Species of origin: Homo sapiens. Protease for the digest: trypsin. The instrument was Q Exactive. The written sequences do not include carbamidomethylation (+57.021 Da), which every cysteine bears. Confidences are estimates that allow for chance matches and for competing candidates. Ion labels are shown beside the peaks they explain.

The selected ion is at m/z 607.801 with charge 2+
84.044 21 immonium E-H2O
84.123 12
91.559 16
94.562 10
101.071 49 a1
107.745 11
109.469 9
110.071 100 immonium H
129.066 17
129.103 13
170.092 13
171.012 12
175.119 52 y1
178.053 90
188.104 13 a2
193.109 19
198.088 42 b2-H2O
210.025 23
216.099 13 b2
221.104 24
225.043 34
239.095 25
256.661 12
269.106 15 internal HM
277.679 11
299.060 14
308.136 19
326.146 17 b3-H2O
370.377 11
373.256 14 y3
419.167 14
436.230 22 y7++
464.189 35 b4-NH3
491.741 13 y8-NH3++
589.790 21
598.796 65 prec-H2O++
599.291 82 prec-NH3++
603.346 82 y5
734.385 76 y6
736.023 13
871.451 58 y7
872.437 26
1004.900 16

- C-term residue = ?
  R, that is, arginine.

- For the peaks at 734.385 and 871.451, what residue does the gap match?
  The residue mass of histidine (H) is 137.059, which matches the gap of 137.066.

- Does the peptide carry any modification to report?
  Nope.

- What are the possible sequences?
  QSQHMTEVVR - very strong, 99%

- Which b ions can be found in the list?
  b2.

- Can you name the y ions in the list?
  y1, y3, y5, y6 and y7.